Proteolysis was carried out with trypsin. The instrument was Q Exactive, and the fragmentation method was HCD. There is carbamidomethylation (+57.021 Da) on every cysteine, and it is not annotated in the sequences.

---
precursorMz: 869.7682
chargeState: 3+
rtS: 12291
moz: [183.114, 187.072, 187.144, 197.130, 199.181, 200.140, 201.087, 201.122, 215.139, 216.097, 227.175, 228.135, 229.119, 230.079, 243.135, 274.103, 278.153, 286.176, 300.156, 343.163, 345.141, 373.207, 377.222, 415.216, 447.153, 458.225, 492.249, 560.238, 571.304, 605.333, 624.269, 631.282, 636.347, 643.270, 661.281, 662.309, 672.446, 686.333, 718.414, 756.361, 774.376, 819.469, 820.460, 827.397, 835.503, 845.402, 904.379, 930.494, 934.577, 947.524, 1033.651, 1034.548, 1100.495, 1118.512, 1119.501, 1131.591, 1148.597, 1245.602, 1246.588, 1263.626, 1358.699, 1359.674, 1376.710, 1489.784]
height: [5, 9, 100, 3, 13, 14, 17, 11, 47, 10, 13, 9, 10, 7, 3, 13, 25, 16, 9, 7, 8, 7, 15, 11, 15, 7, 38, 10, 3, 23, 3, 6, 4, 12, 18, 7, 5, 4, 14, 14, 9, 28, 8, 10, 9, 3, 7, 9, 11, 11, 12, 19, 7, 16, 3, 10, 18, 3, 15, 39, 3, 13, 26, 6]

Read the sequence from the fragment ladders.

The precursor ion (m/z 869.7682, charge 3+) has a neutral mass of 2606.283 Da.

y series | from C-terminus | start H2O + H+ (19.018):
y2 278.153: +259.135 = a gap that fits K + M (order open)
y3 377.222: +99.069 = V
y4 492.249: +115.027 = D
y5 605.333: +113.084 = L/I
y6 718.414: +113.081 = L/I
y7 819.469: +101.055 = T
y8 947.524: +128.055 = Q
y9 1034.548: +87.024 = S
y10 1148.597: +114.049 = N
y11 1263.626: +115.029 = D
y12 1376.710: +113.084 = L/I
y13 1489.784: +113.074 = L/I
The whole peptide (MH+) lies 1117.51 above the last y ion, matching unidentified residues

b series, N-terminal end first, starting from the mass of a proton (1.007):
b2 215.139: +214.132 = a gap that fits L/I + T (order open)
b3 286.176: +71.037 = A
b4 415.216: +129.040 = E
b6 661.281: +246.065 = a gap that fits D + M (order open)
b7 774.376: +113.095 = L/I
b8 845.402: +71.026 = A
b 1118.512: +273.110 = a gap that fits C(+57.02) + L/I, or S + W (order open)

Putting the steps together: {214.132}AE{246.065}LA{273.110}LLDNSQTLLDV{259.135}. This is not a full sequence. Mass does not tell L from I, so L stands for either.

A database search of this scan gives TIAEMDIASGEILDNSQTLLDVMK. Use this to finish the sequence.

Gap 214.132 -> TI (214.132)
Gap 246.065 -> MD (246.067)
Gap 273.110 -> SGE (273.096)
Gap 259.135 -> MK (259.135)
The peptide's calculated mass is 2606.282 Da.

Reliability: 99%
Ion assignments: 278.15 is y2; 377.22 is y3; 492.25 is y4; 605.33 is y5; 718.41 is y6; 819.47 is y7; 947.52 is y8; 1034.55 is y9; 1148.60 is y10; 1263.63 is y11; 1376.71 is y12; 1489.78 is y13; 215.14 is b2; 286.18 is b3; 415.22 is b4; 661.28 is b6; 774.38 is b7; 845.40 is b8; 1118.51 is b11; 930.49 is y8-NH3; 1246.59 is y11-NH3; 1358.70 is y12-H2O; 1359.67 is y12-NH3; 197.13 is b2-H2O; 643.27 is b6-H2O; 756.36 is b7-H2O; 827.40 is b8-H2O; 1100.50 is b11-H2O; 187.14 is a2; 187.07 is internal GE; 199.18 is internal IL-CO; 201.09 is internal AE; 201.12 is internal DI-CO; 216.10 is internal SQ; 227.18 is internal IL; 229.12 is internal DI; 230.08 is internal DN; 243.14 is internal EI; 274.10 is internal SGE; 300.16 is internal DIA; 343.16 is internal LDN; 345.14 is internal ASGE; 447.15 is internal AEMD